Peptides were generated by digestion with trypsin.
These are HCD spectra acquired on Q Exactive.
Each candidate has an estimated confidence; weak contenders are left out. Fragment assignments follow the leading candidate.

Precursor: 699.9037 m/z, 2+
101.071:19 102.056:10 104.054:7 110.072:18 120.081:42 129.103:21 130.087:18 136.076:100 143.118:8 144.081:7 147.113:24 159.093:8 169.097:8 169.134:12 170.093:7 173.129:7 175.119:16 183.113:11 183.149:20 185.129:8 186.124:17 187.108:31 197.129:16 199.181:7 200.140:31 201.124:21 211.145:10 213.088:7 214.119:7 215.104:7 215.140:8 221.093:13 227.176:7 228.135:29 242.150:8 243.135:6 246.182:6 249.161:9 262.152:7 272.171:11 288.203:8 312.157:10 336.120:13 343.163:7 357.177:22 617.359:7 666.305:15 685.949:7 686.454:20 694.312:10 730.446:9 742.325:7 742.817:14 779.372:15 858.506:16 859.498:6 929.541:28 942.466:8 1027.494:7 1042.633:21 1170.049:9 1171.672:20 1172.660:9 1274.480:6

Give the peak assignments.
101.07 imm(Q) | 102.06 imm(E) | 175.12 y1 | 200.14 a2 | 228.14 b2 | 262.15 y2 | 357.18 b3 | 617.36 y5 | 730.45 y6 | 858.51 y7 | 929.54 y8 | 1042.63 y9 | 1171.67 y10

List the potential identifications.
NLELAQLELISR
Reliability: 0.99

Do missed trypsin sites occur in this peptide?
Missed cleavages: none.

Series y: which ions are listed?
y1, y2, y5, y6, y7, y8, y9 and y10.

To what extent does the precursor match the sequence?
Computed m/z 699.9012, giving +3.6 ppm error.

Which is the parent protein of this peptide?
Cyclin-dependent kinase 12 (CDK12, Q9NYV4, Homo sapiens), residues 939 to 950; the same sequence is also encoded elsewhere (other genes: 5).